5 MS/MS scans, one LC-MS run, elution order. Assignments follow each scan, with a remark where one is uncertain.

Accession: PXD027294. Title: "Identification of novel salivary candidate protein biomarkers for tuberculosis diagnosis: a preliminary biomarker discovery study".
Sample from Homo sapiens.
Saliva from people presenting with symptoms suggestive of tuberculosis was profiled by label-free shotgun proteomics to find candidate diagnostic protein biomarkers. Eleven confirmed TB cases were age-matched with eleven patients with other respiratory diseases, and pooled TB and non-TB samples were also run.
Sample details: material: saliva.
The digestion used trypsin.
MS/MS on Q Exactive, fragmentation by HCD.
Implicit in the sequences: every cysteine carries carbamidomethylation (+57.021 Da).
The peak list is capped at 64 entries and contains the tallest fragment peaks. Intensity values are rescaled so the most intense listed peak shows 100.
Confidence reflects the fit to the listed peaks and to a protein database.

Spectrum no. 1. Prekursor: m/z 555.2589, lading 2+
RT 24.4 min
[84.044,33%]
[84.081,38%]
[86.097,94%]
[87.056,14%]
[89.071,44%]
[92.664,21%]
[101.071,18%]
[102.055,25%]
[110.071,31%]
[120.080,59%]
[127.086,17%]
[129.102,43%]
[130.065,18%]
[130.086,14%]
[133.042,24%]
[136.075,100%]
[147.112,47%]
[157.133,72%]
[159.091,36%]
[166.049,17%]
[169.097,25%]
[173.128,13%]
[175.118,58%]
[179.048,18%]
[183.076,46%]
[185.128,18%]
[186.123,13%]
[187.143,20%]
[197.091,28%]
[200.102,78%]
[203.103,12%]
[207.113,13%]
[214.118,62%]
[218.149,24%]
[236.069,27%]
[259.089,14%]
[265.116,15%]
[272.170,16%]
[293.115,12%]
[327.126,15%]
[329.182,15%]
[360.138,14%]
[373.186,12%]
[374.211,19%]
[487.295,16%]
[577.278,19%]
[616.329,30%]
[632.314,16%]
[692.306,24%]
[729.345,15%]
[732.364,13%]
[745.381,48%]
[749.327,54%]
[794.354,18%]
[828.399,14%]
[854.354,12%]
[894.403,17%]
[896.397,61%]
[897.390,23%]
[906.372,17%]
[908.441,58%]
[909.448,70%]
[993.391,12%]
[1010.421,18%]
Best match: VNFGDTEEAK
Est. probability: 0.99
Cleavages seen: 6 of 9
Protein: Alpha-1-antitrypsin (SERPINA1, P01009)
Protein's organism: Homo sapiens
Cleavage: one end was not made by the enzyme
Peak identities:
[84.044,33%] [imm. E-H2O]
[84.081,38%] [imm. K-NH3]
[86.097,94%] [?]
[87.056,14%] [imm. N]
[89.071,44%] [?]
[92.664,21%] [?]
[101.071,18%] [?]
[102.055,25%] [imm. E]
[110.071,31%] [?]
[120.080,59%] [imm. F]
[127.086,17%] [?]
[129.102,43%] [y1-H2O]
[130.065,18%] [?]
[130.086,14%] [y1-NH3]
[133.042,24%] [?]
[136.075,100%] [?]
[147.112,47%] [y1]
[157.133,72%] [?]
[159.091,36%] [?]
[166.049,17%] [?]
[169.097,25%] [?]
[173.128,13%] [?]
[175.118,58%] [?]
[179.048,18%] [?]
[183.076,46%] [?]
[185.128,18%] [?]
[186.123,13%] [a2]
[187.143,20%] [?]
[197.091,28%] [b2-NH3]
[200.102,78%] [?]
[203.103,12%] [?]
[207.113,13%] [?]
[214.118,62%] [b2]
[218.149,24%] [y2]
[236.069,27%] [?]
[259.089,14%] [?]
[265.116,15%] [?]
[272.170,16%] [?]
[293.115,12%] [?]
[327.126,15%] [?]
[329.182,15%] [y3-H2O]
[360.138,14%] [int(TEE)]
[373.186,12%] [?]
[374.211,19%] [?]
[487.295,16%] [?]
[577.278,19%] [y5]
[616.329,30%] [?]
[632.314,16%] [?]
[692.306,24%] [y6]
[729.345,15%] [?]
[732.364,13%] [?]
[745.381,48%] [?]
[749.327,54%] [y7]
[794.354,18%] [?]
[828.399,14%] [?]
[854.354,12%] [?]
[894.403,17%] [?]
[896.397,61%] [y8]
[897.390,23%] [?]
[906.372,17%] [?]
[908.441,58%] [?]
[909.448,70%] [?]
[993.391,12%] [?]
[1010.421,18%] [?]

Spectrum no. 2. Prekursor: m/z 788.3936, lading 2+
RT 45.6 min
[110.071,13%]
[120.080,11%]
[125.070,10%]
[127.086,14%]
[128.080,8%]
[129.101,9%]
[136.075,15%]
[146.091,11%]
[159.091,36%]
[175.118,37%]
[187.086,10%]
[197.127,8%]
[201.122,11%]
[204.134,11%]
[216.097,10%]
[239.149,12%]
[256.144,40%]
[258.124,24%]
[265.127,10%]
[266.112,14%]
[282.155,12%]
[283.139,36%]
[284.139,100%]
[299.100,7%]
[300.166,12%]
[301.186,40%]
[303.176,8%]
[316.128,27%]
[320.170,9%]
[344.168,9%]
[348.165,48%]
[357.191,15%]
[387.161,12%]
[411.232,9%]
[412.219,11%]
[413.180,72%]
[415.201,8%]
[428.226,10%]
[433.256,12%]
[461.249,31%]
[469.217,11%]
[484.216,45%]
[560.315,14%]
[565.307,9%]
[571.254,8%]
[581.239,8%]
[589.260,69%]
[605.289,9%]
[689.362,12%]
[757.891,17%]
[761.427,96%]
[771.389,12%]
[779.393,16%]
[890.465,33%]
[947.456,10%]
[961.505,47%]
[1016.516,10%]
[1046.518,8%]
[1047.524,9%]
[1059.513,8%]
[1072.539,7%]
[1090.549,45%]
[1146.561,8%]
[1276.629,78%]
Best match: QK[+43.0058]WEAEPVYVQR
Est. probability: 0.70
Also possible: [+43.0058]-QKWEAEPVYVQR, probability 0.15
Too few site-determining ions to place the modification firmly.
Protein: Zinc-alpha-2-glycoprotein (AZGP1, P25311)
Protein's organism: Homo sapiens
Peak identities (top candidate):
[110.071,13%] [?]
[120.080,11%] [?]
[125.070,10%] [?]
[127.086,14%] [?]
[128.080,8%] [?]
[129.101,9%] [?]
[136.075,15%] [imm. Y]
[146.091,11%] [?]
[159.091,36%] [imm. W]
[175.118,37%] [y1]
[187.086,10%] [?]
[197.127,8%] [?]
[201.122,11%] [?]
[204.134,11%] [?]
[216.097,10%] [?]
[239.149,12%] [?]
[256.144,40%] [?]
[258.124,24%] [?]
[265.127,10%] [?]
[266.112,14%] [?]
[282.155,12%] [b2-H2O]
[283.139,36%] [b2-NH3]
[284.139,100%] [?]
[299.100,7%] [?]
[300.166,12%] [b2]
[301.186,40%] [?]
[303.176,8%] [y2]
[316.128,27%] [?]
[320.170,9%] [?]
[344.168,9%] [?]
[348.165,48%] [?]
[357.191,15%] [?]
[387.161,12%] [?]
[411.232,9%] [?]
[412.219,11%] [?]
[413.180,72%] [?]
[415.201,8%] [?]
[428.226,10%] [?]
[433.256,12%] [?]
[461.249,31%] [?]
[469.217,11%] [b3-NH3]
[484.216,45%] [?]
[560.315,14%] [?]
[565.307,9%] [y4]
[571.254,8%] [?]
[581.239,8%] [?]
[589.260,69%] [?]
[605.289,9%] [?]
[689.362,12%] [?]
[757.891,17%] [?]
[761.427,96%] [y6]
[771.389,12%] [?]
[779.393,16%] [parent-H2O(2+)]
[890.465,33%] [y7]
[947.456,10%] [?]
[961.505,47%] [y8]
[1016.516,10%] [?]
[1046.518,8%] [?]
[1047.524,9%] [?]
[1059.513,8%] [?]
[1072.539,7%] [y9-H2O]
[1090.549,45%] [y9]
[1146.561,8%] [?]
[1276.629,78%] [y10]

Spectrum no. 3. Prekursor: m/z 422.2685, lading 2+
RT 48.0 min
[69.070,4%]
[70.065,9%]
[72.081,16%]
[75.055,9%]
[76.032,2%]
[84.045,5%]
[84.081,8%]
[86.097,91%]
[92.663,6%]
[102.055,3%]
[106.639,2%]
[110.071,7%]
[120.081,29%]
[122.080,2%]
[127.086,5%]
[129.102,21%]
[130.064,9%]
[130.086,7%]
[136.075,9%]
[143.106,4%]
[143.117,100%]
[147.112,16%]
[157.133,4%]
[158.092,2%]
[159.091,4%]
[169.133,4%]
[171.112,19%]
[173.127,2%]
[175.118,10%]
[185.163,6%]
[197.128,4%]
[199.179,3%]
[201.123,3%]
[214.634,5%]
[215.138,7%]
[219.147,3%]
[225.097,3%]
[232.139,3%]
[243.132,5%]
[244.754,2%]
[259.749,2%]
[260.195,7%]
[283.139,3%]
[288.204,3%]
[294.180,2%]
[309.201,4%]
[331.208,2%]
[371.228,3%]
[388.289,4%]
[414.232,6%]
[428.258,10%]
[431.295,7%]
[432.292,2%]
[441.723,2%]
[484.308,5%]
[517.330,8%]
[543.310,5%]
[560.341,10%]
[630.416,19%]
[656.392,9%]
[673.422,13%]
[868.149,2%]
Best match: GILEK[+43.0058]LK
Est. probability: 0.90
Cleavages seen: 5 of 6
Peak identities:
[69.070,4%] [?]
[70.065,9%] [?]
[72.081,16%] [?]
[75.055,9%] [?]
[76.032,2%] [?]
[84.045,5%] [imm. E-H2O]
[84.081,8%] [imm. K-NH3]
[86.097,91%] [imm. L/I]
[92.663,6%] [?]
[102.055,3%] [imm. E]
[106.639,2%] [?]
[110.071,7%] [?]
[120.081,29%] [?]
[122.080,2%] [?]
[127.086,5%] [?]
[129.102,21%] [y1-H2O]
[130.064,9%] [?]
[130.086,7%] [y1-NH3]
[136.075,9%] [?]
[143.106,4%] [?]
[143.117,100%] [a2]
[147.112,16%] [y1]
[157.133,4%] [?]
[158.092,2%] [?]
[159.091,4%] [?]
[169.133,4%] [?]
[171.112,19%] [b2]
[173.127,2%] [?]
[175.118,10%] [?]
[185.163,6%] [?]
[197.128,4%] [?]
[199.179,3%] [?]
[201.123,3%] [?]
[214.634,5%] [?]
[215.138,7%] [int(LE-CO)]
[219.147,3%] [?]
[225.097,3%] [?]
[232.139,3%] [?]
[243.132,5%] [int(LE)]
[244.754,2%] [?]
[259.749,2%] [?]
[260.195,7%] [y2]
[283.139,3%] [?]
[288.204,3%] [?]
[294.180,2%] [?]
[309.201,4%] [?]
[331.208,2%] [?]
[371.228,3%] [?]
[388.289,4%] [?]
[414.232,6%] [int(LEK[+43.0058])]
[428.258,10%] [?]
[431.295,7%] [y3]
[432.292,2%] [?]
[441.723,2%] [?]
[484.308,5%] [?]
[517.330,8%] [?]
[543.310,5%] [y4-NH3]
[560.341,10%] [y4]
[630.416,19%] [?]
[656.392,9%] [y5-NH3]
[673.422,13%] [y5]
[868.149,2%] [?]

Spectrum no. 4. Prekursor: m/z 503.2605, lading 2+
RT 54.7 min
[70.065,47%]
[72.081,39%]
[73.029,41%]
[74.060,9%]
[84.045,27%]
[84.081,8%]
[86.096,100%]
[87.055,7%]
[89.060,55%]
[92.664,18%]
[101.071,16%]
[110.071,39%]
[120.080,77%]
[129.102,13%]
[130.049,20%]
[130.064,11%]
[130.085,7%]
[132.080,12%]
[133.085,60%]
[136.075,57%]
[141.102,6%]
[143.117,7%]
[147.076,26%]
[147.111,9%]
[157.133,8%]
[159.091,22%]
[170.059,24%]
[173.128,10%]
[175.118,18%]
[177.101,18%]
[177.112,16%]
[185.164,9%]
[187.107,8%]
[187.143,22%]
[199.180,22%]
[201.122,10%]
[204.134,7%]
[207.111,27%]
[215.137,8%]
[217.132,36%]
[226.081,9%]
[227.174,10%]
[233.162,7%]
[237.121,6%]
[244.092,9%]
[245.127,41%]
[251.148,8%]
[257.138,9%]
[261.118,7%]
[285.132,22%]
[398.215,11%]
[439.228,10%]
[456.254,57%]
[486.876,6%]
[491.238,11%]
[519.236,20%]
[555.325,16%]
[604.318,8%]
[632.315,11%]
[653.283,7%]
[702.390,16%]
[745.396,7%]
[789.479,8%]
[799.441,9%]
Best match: AYFHLLNQ
Est. probability: 0.50
Peak identities:
[70.065,47%] [?]
[72.081,39%] [?]
[73.029,41%] [?]
[74.060,9%] [?]
[84.045,27%] [imm. Q-NH3]
[84.081,8%] [?]
[86.096,100%] [imm. L/I]
[87.055,7%] [imm. N]
[89.060,55%] [?]
[92.664,18%] [?]
[101.071,16%] [imm. Q]
[110.071,39%] [imm. H]
[120.080,77%] [imm. F]
[129.102,13%] [?]
[130.049,20%] [y1-NH3]
[130.064,11%] [?]
[130.085,7%] [?]
[132.080,12%] [?]
[133.085,60%] [?]
[136.075,57%] [imm. Y]
[141.102,6%] [?]
[143.117,7%] [?]
[147.076,26%] [y1]
[147.111,9%] [?]
[157.133,8%] [?]
[159.091,22%] [?]
[170.059,24%] [?]
[173.128,10%] [?]
[175.118,18%] [?]
[177.101,18%] [?]
[177.112,16%] [?]
[185.164,9%] [?]
[187.107,8%] [?]
[187.143,22%] [?]
[199.180,22%] [?]
[201.122,10%] [?]
[204.134,7%] [?]
[207.111,27%] [a2]
[215.137,8%] [?]
[217.132,36%] [?]
[226.081,9%] [?]
[227.174,10%] [?]
[233.162,7%] [?]
[237.121,6%] [?]
[244.092,9%] [y2-NH3]
[245.127,41%] [?]
[251.148,8%] [?]
[257.138,9%] [?]
[261.118,7%] [y2]
[285.132,22%] [?]
[398.215,11%] [int(FHL)]
[439.228,10%] [?]
[456.254,57%] [?]
[486.876,6%] [?]
[491.238,11%] [a4]
[519.236,20%] [b4]
[555.325,16%] [?]
[604.318,8%] [a5]
[632.315,11%] [b5]
[653.283,7%] [?]
[702.390,16%] [?]
[745.396,7%] [b6]
[789.479,8%] [?]
[799.441,9%] [?]

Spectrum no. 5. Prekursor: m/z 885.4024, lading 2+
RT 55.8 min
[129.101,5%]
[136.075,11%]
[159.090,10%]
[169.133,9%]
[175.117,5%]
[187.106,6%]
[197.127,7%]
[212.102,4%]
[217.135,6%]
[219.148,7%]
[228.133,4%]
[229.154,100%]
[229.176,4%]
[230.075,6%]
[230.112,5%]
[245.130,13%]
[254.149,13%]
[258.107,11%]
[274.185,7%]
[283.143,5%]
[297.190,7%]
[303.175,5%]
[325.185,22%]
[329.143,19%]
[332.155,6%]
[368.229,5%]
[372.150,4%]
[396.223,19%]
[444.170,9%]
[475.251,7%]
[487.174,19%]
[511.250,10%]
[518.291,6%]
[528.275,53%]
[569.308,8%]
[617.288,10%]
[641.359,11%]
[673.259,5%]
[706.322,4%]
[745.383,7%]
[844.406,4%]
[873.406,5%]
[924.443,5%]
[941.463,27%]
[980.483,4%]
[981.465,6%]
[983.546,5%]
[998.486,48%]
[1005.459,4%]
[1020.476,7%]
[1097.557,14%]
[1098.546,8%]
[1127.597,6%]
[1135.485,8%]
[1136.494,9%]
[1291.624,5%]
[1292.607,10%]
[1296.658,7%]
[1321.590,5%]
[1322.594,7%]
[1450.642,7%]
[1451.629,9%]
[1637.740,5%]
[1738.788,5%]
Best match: [+43.0058]-DVNDWVGPPNDNGVTK
Est. probability: 0.85
Cleavages seen: 8 of 15
Protein: Alpha-amylase 1A (AMY1A, P0DUB6)
Protein's organism: Homo sapiens
Peak identities:
[129.101,5%] [y1-H2O]
[136.075,11%] [?]
[159.090,10%] [imm. W]
[169.133,9%] [?]
[175.117,5%] [?]
[187.106,6%] [?]
[197.127,7%] [?]
[212.102,4%] [?]
[217.135,6%] [?]
[219.148,7%] [?]
[228.133,4%] [?]
[229.154,100%] [?]
[229.176,4%] [?]
[230.075,6%] [?]
[230.112,5%] [a2]
[245.130,13%] [?]
[254.149,13%] [int(VGP)]
[258.107,11%] [b2]
[274.185,7%] [?]
[283.143,5%] [?]
[297.190,7%] [?]
[303.175,5%] [?]
[325.185,22%] [?]
[329.143,19%] [int(VND)]
[332.155,6%] [?]
[368.229,5%] [?]
[372.150,4%] [b3]
[396.223,19%] [?]
[444.170,9%] [?]
[475.251,7%] [?]
[487.174,19%] [b4]
[511.250,10%] [?]
[518.291,6%] [y5]
[528.275,53%] [?]
[569.308,8%] [?]
[617.288,10%] [?]
[641.359,11%] [?]
[673.259,5%] [b5]
[706.322,4%] [?]
[745.383,7%] [?]
[844.406,4%] [y8]
[873.406,5%] [?]
[924.443,5%] [y9-NH3]
[941.463,27%] [y9]
[980.483,4%] [y10-H2O]
[981.465,6%] [y10-NH3]
[983.546,5%] [?]
[998.486,48%] [y10]
[1005.459,4%] [?]
[1020.476,7%] [?]
[1097.557,14%] [y11]
[1098.546,8%] [?]
[1127.597,6%] [?]
[1135.485,8%] [?]
[1136.494,9%] [?]
[1291.624,5%] [?]
[1292.607,10%] [?]
[1296.658,7%] [?]
[1321.590,5%] [?]
[1322.594,7%] [?]
[1450.642,7%] [?]
[1451.629,9%] [?]
[1637.740,5%] [?]
[1738.788,5%] [?]